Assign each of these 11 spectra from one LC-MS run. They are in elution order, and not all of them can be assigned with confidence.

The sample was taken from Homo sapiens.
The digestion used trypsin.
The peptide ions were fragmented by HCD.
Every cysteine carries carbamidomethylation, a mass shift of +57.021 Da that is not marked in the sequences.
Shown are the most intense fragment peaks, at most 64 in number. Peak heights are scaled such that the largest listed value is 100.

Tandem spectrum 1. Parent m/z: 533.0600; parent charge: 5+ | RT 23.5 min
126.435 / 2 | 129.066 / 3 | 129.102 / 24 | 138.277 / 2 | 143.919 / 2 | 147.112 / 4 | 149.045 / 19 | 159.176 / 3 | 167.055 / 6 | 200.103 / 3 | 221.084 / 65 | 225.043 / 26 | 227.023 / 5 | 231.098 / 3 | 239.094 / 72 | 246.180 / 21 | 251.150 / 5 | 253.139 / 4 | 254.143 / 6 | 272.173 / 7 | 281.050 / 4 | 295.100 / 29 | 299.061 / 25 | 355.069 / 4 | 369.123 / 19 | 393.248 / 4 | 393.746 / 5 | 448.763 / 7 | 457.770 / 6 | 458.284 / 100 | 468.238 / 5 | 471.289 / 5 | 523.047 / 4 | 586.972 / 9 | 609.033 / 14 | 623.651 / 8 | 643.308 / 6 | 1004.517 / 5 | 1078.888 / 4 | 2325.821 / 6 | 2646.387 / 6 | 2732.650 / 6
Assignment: KQEEQMETEQQNKDEGKKPEVK as its M+1 isotope
Posterior probability: 0.35
Runners-up: KQEEQMETEQQN(deam)KDEGKKPEVK (prob. 0.10); KQEEQMETEQ(deam)QNKDEGKKPEVK (prob. 0.05); KQEEQMETEQQ(deam)NKDEGKKPEVK (prob. 0.05); none of these (prob. 0.45)
Annotation under the best match: {"y1-H2O": 129.102, "y2": 246.180, "y8-H2O++": 448.763, "b5": 643.308, "y8++": 457.770, "y7++ M+1": 393.746, "y7++": 393.248, "y1": 147.112}

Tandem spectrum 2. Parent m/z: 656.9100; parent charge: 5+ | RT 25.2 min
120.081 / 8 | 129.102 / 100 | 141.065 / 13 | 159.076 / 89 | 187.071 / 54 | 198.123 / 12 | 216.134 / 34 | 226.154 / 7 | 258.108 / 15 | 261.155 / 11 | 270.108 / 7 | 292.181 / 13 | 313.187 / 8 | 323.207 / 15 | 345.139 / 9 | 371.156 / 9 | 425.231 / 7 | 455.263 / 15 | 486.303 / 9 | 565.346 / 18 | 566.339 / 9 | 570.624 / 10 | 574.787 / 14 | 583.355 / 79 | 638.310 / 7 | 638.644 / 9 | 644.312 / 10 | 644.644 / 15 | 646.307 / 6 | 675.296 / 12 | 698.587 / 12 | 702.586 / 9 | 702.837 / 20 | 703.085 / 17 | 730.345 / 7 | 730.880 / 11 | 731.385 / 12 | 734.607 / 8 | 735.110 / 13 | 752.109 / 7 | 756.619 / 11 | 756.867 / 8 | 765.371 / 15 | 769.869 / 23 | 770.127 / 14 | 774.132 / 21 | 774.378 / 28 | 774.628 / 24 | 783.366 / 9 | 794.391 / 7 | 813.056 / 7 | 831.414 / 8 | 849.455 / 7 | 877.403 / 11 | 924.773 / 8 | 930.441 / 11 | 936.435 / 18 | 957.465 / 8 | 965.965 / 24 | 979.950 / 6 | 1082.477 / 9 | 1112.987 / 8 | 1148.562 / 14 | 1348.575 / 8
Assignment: DAASKPSGEGSFSKPGDGGSPSKPSDHEPPKNK as its M+1 isotope
Posterior probability: 0.90
Runners-up: none
Calculated monoisotopic mass: 3278.5440 Da | Backbone bonds with an ion: 13 of 32 | Species: Homo sapiens
Annotation: {"y1-H2O": 129.102, "a2": 159.076, "y5": 583.355, "b2": 187.071, "int(SK)": 216.134, "y19++": 965.965, "y28+++": 936.435, "y19+++ M+1": 644.644, "b3": 258.108, "int(PPK)": 323.207, "y10++": 574.787, "y10": 1148.562, "y5++": 292.181, "int(SK-H2O)": 198.123, "y13++ M+1": 731.385, "y2": 261.155, "y13++": 730.880, "y19+++": 644.312, "b4": 345.139, "int(PSGE)": 371.156, "y4": 486.303, "Imm-F": 120.081, "y16++": 831.414, "int(SKP)": 313.187, "y7": 849.455, "y24+++": 813.056, "y15-NH3++": 794.391, "int(KP)": 226.154, "int(PGD)": 270.108, "y7++": 425.231}

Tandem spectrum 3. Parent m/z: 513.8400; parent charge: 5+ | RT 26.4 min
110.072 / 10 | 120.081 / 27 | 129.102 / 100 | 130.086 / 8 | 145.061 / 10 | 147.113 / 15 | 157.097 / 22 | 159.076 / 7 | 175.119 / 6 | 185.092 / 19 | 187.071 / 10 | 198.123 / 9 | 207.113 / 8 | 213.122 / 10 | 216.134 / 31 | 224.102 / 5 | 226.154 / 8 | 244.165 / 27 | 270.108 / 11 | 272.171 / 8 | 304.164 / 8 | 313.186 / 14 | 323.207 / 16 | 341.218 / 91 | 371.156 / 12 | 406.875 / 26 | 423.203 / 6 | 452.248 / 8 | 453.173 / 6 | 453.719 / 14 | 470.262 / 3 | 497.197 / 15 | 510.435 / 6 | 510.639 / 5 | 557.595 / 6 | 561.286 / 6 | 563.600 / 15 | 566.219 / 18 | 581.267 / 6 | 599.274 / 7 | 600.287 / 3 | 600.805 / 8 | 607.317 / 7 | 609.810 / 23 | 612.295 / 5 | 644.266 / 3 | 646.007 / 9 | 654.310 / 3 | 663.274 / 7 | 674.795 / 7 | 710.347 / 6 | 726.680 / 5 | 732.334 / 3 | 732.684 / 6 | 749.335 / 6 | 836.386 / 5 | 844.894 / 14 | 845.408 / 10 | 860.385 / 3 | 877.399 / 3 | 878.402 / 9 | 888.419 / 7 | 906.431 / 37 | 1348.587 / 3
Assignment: PSGEGSFSKPGDGGSPSKPSDHEPPK
Posterior probability: 0.90
Runners-up: none
Calculated monoisotopic mass: 2564.1779 Da | Error: -5.6 ppm | Backbone bonds with an ion: 12 of 25 | Species: Homo sapiens
Annotation: {"y1-H2O": 129.102, "y3": 341.218, "y8": 906.431, "int(SK)": 216.134, "y2": 244.165, "Imm-F": 120.081, "y11+++": 406.875, "y11++": 609.810, "a2": 157.097, "b2": 185.092, "int(PSDHE)": 566.219, "y3-H2O": 323.207, "b6-H2O": 497.197, "y1": 147.113, "y17+++": 563.600, "y8++": 453.719, "int(SKP)": 313.186, "y17++": 844.894, "b4": 371.156, "int(PGD)": 270.108, "Imm-H": 110.072, "int(SG)": 145.061, "int(GE)": 187.071, "int(SK-H2O)": 198.123, "y4-H2O": 452.248, "y2-H2O": 226.154, "y11-H2O++": 600.805, "y1-NH3": 130.086, "y5++": 304.164, "y8-H2O": 888.419, "y5": 607.317, "int(GE-CO)": 159.076, "int(PSDHEP)": 663.274, "y10++": 561.286, "y14++": 710.347, "p-NH3^5": 510.435, "int(PSKPSD)": 612.295, "y17-NH3++": 836.386, "p-NH3^5 M+1": 510.639, "b3-H2O": 224.102, "b9": 877.399, "y4": 470.262, "b7-H2O": 644.266, "b9-NH3": 860.385}

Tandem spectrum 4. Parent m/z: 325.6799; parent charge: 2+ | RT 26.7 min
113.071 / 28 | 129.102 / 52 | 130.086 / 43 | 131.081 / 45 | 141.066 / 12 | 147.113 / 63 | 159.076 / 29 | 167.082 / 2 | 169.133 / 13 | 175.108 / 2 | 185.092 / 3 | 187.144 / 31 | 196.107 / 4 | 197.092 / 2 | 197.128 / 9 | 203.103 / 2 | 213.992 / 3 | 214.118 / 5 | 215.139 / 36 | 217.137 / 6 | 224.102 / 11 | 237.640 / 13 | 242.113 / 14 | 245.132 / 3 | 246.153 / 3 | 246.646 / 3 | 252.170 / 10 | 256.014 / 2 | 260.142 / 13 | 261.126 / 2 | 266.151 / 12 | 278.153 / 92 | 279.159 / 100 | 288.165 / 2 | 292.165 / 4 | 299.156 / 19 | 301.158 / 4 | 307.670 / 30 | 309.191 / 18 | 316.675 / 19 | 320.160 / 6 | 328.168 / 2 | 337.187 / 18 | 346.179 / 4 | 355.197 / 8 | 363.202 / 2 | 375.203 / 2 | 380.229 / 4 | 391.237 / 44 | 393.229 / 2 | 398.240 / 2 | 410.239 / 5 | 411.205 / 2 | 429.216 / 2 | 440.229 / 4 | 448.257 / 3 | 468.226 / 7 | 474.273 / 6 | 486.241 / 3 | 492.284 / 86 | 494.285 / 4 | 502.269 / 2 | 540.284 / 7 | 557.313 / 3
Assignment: GTTLMK
Posterior probability: 0.95
Runners-up: none
Calculated monoisotopic mass: 649.3469 Da | Error: -2.5 ppm | Backbone bonds with an ion: 4 of 5 | Species: Homo sapiens
Annotation: {"y2": 278.153, "y4": 492.284, "y1": 147.113, "y1-H2O": 129.102, "a2": 131.081, "y3": 391.237, "y1-NH3": 130.086, "int(TL)": 215.139, "int(TL-CO)": 187.144, "b2": 159.076, "p-H2O++": 316.675, "b3-H2O": 242.113, "y2-H2O": 260.142, "y4-H2O++": 237.640, "b2-H2O": 141.066, "int(TL-H2O)": 197.128, "b4-H2O": 355.197, "int(LM-CO)": 217.137, "y4-H2O": 474.273, "int(TLM)": 346.179, "int(TT-H2O)": 185.092, "y4++": 246.646, "int(LM)": 245.132, "b5-H2O": 486.241, "y5-H2O++": 288.165, "int(TLM-H2O)": 328.168, "y2-NH3": 261.126, "int(TT)": 203.103, "int(TT-CO)": 175.108}

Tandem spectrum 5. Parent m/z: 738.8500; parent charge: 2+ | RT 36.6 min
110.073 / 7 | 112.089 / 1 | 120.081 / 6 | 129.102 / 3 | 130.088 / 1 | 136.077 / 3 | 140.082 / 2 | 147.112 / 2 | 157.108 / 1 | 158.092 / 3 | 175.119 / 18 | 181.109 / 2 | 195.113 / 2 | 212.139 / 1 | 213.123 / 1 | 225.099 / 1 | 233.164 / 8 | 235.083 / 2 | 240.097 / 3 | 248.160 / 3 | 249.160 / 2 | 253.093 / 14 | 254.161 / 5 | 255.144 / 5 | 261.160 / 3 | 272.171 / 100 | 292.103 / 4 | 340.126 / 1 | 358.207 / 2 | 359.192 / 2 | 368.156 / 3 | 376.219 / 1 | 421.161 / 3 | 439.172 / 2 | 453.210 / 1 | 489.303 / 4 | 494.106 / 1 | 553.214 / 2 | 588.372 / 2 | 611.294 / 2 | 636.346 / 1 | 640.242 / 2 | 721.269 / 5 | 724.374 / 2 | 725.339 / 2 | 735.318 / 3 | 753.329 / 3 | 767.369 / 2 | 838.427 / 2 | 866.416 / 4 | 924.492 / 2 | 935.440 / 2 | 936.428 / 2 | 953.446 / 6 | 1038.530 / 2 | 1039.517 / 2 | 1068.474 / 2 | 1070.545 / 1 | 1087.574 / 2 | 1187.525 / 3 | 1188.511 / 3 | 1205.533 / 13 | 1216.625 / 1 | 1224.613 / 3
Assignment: HDWNSLLSHDPR
Posterior probability: 0.99
Runners-up: none
Calculated monoisotopic mass: 1475.6906 Da | Error: -3.5 ppm | Backbone bonds with an ion: 9 of 11 | Species: Homo sapiens
Annotation: {"y2": 272.171, "y1": 175.119, "b2": 253.093, "b10": 1205.533, "Imm-H": 110.073, "b8": 953.446, "y2-NH3": 255.144, "y2-H2O": 254.161, "b7": 866.416, "b6-H2O": 735.318, "y10": 1224.613, "b6": 753.329, "b10-NH3": 1188.511, "b10-H2O": 1187.525, "y1-NH3": 158.092, "b3-H2O": 421.161, "b4": 553.214, "b2-H2O": 235.083, "y6": 724.374, "y9": 1038.530, "b8-NH3": 936.428, "b3": 439.172, "y5": 611.294, "a6": 725.339, "b8-H2O": 935.440, "y8": 924.492, "b5": 640.242, "y1-H2O": 157.108, "int(SHD)": 340.126, "int(LSHD)": 453.210, "a2": 225.099}

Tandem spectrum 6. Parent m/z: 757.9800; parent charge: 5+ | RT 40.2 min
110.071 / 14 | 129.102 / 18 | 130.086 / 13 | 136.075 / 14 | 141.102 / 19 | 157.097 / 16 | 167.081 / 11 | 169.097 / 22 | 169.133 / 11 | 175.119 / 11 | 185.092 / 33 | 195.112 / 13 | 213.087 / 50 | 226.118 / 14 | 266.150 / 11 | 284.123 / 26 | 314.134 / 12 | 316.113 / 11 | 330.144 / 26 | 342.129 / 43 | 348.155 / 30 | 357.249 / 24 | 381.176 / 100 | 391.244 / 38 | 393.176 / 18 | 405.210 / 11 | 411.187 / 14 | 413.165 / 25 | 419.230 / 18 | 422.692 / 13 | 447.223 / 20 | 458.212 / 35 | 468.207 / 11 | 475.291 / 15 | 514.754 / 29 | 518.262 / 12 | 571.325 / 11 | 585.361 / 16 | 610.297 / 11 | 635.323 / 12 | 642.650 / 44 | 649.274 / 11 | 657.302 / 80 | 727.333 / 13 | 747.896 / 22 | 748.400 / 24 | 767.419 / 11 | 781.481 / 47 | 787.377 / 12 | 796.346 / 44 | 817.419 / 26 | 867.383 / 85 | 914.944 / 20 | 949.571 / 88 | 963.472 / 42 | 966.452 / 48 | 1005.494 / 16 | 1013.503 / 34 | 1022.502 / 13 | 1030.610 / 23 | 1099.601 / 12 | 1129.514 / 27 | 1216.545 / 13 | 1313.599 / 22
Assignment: NAHGHAQAGALLQVHQPPESPPADPDEAPAPVVEPLK as its M+1 isotope
Posterior probability: 0.90
Runners-up: none
Calculated monoisotopic mass: 3783.8969 Da | Backbone bonds with an ion: 10 of 36 | Species: Homo sapiens
Annotation: {"int(PPAD)": 381.176, "y9": 949.571, "y7": 781.481, "int(PDE)": 342.129, "y7++": 391.244, "b10++": 458.212, "b20-H2O++": 1013.503, "b11++": 514.754, "b16++": 817.419, "int(PAD)": 284.123, "int(PDEA)": 413.165, "y3": 357.249, "y1-H2O": 129.102, "y5": 585.361, "y9++": 475.291, "int(PPES)": 411.187, "Imm-H": 110.071, "b20++": 1022.502, "b9++": 422.692, "y1-NH3": 130.086, "b13++": 635.323, "int(PES)": 314.134, "int(DEA)": 316.113, "int(PPA)": 266.150}

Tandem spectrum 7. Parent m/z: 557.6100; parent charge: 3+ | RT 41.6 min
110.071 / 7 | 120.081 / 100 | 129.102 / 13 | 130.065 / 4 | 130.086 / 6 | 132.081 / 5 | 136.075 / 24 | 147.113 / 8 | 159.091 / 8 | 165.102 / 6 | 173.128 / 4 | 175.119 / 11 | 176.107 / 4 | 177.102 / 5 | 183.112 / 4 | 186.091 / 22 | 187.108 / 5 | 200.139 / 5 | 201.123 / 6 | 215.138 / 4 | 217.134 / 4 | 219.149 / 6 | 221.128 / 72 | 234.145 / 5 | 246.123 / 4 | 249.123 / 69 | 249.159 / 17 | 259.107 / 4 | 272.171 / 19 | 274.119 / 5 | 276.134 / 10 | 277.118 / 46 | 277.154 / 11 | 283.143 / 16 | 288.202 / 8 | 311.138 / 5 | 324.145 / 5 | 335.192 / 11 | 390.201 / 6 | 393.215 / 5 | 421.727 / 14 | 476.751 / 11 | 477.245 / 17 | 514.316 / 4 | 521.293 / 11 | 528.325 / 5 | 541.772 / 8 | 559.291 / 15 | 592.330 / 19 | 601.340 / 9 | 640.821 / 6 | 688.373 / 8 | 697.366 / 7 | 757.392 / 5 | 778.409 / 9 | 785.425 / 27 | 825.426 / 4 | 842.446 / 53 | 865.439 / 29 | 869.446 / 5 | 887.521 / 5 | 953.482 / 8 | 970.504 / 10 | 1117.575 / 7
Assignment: FELYFQGPSSNKPR as its M+1 isotope
Posterior probability: 0.90
Runners-up: none
Calculated monoisotopic mass: 1668.8260 Da | Backbone bonds with an ion: 10 of 13 | Species: Homo sapiens
Annotation: {"Imm-F": 120.081, "a2": 249.123, "y8": 842.446, "b2": 277.118, "y7": 785.425, "Imm-Y": 136.075, "y2": 272.171, "y9-NH3++": 477.245, "int(LY-CO)": 249.159, "int(YF-CO)": 283.143, "y10++": 559.291, "y8++": 421.727, "int(LY)": 277.154, "y9-H2O++": 476.751, "y1": 175.119, "y9": 970.504, "int(FQ)": 276.134, "y5": 601.340, "y9-NH3": 953.482, "y6": 688.373, "y10": 1117.575, "y12++": 697.366, "y11++": 640.821, "b3": 390.201, "int(YF)": 311.138, "y7++": 393.215, "y8-NH3": 825.426, "b2-H2O": 259.107}

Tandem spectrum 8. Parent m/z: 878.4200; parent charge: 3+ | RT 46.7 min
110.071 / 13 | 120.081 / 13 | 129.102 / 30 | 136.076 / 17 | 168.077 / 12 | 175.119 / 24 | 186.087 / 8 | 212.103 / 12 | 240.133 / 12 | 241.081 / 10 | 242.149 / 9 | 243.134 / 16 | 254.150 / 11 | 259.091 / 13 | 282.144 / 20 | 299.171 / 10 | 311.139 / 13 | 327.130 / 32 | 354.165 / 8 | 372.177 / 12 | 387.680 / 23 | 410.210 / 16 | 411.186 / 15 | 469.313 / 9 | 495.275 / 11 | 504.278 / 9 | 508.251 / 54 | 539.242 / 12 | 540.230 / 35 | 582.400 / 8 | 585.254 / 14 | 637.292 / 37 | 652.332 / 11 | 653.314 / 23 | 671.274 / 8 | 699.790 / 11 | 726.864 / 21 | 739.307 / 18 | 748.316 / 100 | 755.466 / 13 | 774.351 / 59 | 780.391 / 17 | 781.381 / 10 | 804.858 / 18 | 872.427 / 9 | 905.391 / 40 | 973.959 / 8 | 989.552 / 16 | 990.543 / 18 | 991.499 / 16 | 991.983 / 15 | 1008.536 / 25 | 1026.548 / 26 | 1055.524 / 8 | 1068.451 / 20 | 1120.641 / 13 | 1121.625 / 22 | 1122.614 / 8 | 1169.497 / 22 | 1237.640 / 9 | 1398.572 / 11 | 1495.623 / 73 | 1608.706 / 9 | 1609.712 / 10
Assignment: QGLEELQKVLPGGDTYMHEGFER
Posterior probability: 0.99
Runners-up: none
Calculated monoisotopic mass: 2632.2592 Da | Error: -8.0 ppm | Backbone bonds with an ion: 13 of 22 | Species: Homo sapiens
Annotation: {"y13++": 748.316, "y13": 1495.623, "y6": 774.351, "y4": 508.251, "y7": 905.391, "y5": 637.292, "b5-NH3": 540.230, "int(PGGD)": 327.130, "b9-NH3": 1008.536, "y1": 175.119, "b6-NH3": 653.314, "y6++": 387.680, "b10-NH3": 1121.625, "y9": 1169.497, "y8": 1068.451, "b3-NH3": 282.144, "y13-H2O++": 739.307, "y14++": 804.858, "Imm-Y": 136.076, "b7-H2O": 780.391, "int(LE)": 243.134, "b4-NH3": 411.186, "y9++": 585.254, "Imm-H": 110.071, "b10-H2O": 1120.641, "int(EE)": 259.091, "Imm-F": 120.081, "int(LEE)": 372.177, "b2-H2O": 168.077, "b5-H2O": 539.242, "int(PGG)": 212.103, "y12++": 699.790, "y12": 1398.572, "b6-H2O": 652.332, "b3": 299.171, "int(EE-H2O)": 241.081, "y14 M+1": 1609.712, "int(LQKV)": 469.313, "int(LQ)": 242.149, "p-H2O+++": 872.427, "b9-H2O++": 504.278, "y14": 1608.706, "b2": 186.087, "int(LEE-H2O)": 354.165, "y17-NH3++": 973.959, "y11++": 671.274}

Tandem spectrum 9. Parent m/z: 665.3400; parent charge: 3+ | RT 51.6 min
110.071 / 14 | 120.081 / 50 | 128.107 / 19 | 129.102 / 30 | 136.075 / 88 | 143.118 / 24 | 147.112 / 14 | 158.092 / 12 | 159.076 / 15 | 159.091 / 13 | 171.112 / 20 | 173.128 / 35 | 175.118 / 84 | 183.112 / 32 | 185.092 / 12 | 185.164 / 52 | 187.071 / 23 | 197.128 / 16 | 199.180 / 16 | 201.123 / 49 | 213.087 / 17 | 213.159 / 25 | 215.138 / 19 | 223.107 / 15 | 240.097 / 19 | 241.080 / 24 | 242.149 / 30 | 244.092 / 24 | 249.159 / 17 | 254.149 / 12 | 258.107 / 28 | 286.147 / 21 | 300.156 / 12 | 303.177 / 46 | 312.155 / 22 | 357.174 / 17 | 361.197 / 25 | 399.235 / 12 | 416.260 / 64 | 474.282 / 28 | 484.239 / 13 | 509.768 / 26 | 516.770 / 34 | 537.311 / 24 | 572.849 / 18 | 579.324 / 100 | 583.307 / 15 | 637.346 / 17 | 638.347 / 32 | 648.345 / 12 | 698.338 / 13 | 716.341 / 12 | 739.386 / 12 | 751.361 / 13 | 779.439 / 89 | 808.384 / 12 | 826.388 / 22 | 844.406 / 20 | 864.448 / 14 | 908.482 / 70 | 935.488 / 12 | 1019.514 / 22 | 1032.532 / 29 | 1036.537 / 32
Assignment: VTETGLDAGLQELSYLQR as its M+1 isotope
Posterior probability: 0.85
Runners-up: none of these (prob. 0.15)
Calculated monoisotopic mass: 1992.0164 Da | Backbone bonds with an ion: 10 of 17 | Species: Homo sapiens
Annotation: {"y4": 579.324, "y6": 779.439, "Imm-Y": 136.075, "y1": 175.118, "y7": 908.482, "y3": 416.260, "b2": 201.123, "y2": 303.177, "a2": 173.128, "y8": 1036.537, "b2-H2O": 183.112, "int(LQ)": 242.149, "int(QE)": 258.107, "y8-H2O++": 509.768, "int(DAG)": 244.092, "int(GL-CO)": 143.118, "int(DA)": 187.071, "b3-H2O": 312.155, "y8-NH3": 1019.514, "b9-H2O": 826.388, "y2-NH3": 286.147, "int(GL)": 171.112, "b9": 844.406, "int(QE-H2O)": 240.097, "int(GLDA)": 357.174, "b6-H2O": 583.307, "int(TG)": 159.076, "b7-H2O": 698.338, "y3-NH3": 399.235, "y1-NH3": 158.092, "b7": 716.341, "int(LDA)": 300.156, "y5-H2O": 648.345}

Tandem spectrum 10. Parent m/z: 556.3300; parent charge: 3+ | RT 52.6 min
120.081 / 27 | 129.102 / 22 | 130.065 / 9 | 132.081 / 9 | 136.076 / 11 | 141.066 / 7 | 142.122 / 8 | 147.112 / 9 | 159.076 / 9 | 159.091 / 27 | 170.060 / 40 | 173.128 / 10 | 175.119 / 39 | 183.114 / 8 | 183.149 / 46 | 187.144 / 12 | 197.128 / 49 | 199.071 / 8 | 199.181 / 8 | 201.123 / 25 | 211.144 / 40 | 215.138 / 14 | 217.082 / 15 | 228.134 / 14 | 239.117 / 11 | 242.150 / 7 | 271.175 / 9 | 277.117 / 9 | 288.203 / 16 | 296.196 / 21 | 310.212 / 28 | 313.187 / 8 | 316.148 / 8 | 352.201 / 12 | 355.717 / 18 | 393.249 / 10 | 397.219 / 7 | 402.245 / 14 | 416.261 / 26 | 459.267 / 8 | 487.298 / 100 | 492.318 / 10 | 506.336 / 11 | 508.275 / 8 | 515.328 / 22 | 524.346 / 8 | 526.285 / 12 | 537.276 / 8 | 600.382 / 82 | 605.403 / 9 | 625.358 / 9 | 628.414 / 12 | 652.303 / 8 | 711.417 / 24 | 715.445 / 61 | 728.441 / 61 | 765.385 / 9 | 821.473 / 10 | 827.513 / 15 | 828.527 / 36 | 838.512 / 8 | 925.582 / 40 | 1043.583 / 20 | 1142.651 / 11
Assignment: ITVPLVSEVQIAQLR as its M+1 isotope
Posterior probability: 0.90
Runners-up: none
Calculated monoisotopic mass: 1664.9825 Da | Backbone bonds with an ion: 10 of 14 | Species: Homo sapiens
Annotation: {"y4": 487.298, "y5": 600.382, "y6": 728.441, "b2-H2O": 197.128, "int(PL-CO)": 183.149, "int(PL)": 211.144, "y1": 175.119, "int(VPL)": 310.212, "y3": 416.261, "int(TV)": 201.123, "y6-NH3": 711.417, "b3-H2O": 296.196, "y9": 1043.583, "y2": 288.203, "int(SE)": 217.082, "y7": 827.513, "int(VQ)": 228.134, "b2": 215.138, "int(PLVSE)": 526.285, "a2": 187.144, "y10": 1142.651, "b5-H2O": 506.336, "int(TV-CO)": 173.128, "b8-H2O": 821.473, "b4-H2O": 393.249, "y2-NH3": 271.175, "b6-H2O": 605.403, "int(PLVSEV)": 625.358, "int(SE-H2O)": 199.071, "int(VSE)": 316.148, "b5": 524.346, "int(TV-H2O)": 183.114, "int(QIA)": 313.187, "int(QI)": 242.150}

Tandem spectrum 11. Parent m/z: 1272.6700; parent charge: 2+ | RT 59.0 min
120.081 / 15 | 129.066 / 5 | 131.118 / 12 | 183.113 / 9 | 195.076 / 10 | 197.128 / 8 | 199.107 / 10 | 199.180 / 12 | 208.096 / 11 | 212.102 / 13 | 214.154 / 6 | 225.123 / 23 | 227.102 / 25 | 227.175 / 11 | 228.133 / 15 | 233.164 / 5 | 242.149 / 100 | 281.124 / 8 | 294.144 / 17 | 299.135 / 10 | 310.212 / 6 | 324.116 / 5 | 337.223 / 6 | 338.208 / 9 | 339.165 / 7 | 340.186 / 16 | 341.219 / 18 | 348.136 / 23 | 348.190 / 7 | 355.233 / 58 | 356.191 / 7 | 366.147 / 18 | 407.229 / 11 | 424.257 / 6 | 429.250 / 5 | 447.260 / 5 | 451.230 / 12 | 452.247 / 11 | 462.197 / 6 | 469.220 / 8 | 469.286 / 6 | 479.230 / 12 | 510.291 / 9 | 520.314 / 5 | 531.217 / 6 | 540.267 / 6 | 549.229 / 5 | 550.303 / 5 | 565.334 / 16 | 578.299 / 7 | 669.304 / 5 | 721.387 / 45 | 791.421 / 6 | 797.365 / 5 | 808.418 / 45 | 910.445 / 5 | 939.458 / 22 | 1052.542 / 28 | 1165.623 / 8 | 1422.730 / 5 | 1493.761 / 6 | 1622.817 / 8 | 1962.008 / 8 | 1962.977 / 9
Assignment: LQLLNPEIEAEQILMSPNSYIK as its M+1 isotope
Posterior probability: 0.60
Runners-up: LQLLN(deam)PEIEAEQILMSPNSYIK (prob. 0.25)
The 1 Da shift has two readings: isotope or deamidation.
Species: Homo sapiens
Annotation under the best match: {"b2": 242.149, "b3": 355.233, "y7": 808.418, "y6": 721.387, "y9": 1052.542, "int(PE)": 227.102, "b2-NH3": 225.123, "y8": 939.458, "int(LLN)": 341.219, "int(PEI)": 340.186, "b5-NH3": 565.334, "int(LN)": 228.133, "int(NP)": 212.102, "int(LL-CO)": 199.180, "int(LL)": 227.175, "int(PE-CO)": 199.107, "int(SPN)": 299.135, "b3-NH3": 338.208, "y4": 510.291, "y10": 1165.623, "y14": 1622.817, "int(SPN-H2O)": 281.124, "a2": 214.154, "y13": 1493.761, "int(PNSY)": 462.197, "b7-NH3": 791.421, "b3-H2O": 337.223, "int(PEIEA)": 540.267, "int(PEIEAE)": 669.304, "y12": 1422.730}